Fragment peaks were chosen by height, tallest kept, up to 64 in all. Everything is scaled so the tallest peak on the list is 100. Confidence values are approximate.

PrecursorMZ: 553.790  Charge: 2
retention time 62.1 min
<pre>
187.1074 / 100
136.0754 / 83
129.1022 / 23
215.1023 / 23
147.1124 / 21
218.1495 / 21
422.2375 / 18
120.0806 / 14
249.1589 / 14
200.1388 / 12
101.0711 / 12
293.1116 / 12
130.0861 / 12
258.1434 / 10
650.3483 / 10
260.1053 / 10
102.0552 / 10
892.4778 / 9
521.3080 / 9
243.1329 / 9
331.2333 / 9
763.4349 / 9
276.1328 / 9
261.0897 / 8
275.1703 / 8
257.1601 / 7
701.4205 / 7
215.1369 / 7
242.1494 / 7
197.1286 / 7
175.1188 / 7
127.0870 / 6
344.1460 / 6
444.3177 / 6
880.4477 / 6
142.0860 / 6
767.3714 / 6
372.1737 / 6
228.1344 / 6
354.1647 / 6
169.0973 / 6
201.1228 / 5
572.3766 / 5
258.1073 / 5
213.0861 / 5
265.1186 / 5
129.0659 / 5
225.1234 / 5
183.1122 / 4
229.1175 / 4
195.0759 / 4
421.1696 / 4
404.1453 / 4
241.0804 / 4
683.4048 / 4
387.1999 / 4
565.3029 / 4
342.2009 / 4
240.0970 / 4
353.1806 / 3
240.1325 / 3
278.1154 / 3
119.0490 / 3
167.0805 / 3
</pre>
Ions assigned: 147.1124 = y1 +K | 275.1703 = y2 +Q | 422.2375 = y3 +F | 521.3080 = y4 +V | 650.3483 = y5 +E | 763.4349 = y6 +L | 892.4778 = y7 +E | 215.1023 = b2 +DV | 344.1460 = b3 +E | 129.1022 = y1-18 | 130.0861 = y1-17 | 257.1601 = y2-18 | 258.1434 = y2-17 | 187.1074 = a2 | 342.2009 = VEL internal | 354.1647 = ELE-18 internal | 372.1737 = ELE internal | 101.0711 = imm Q | 102.0552 = imm E | 120.0806 = imm F
Best match: DVELEVFQK - 0.99
Chemical formula: C50H79N11O17
Theoretical neutral mass: 1105.5655 Da
Explained intensity: 47%
Bond coverage: 7 of 8
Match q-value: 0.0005
Observed mass: 1105.565 Da
Stretches of unproven order: D1-V2

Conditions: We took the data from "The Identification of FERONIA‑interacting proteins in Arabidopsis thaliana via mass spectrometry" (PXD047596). This sample is of Arabidopsis thaliana origin. Cleavage enzyme: trypsin. Peptides were fragmented with HCD and the spectra were recorded on Q Exactive HF-X.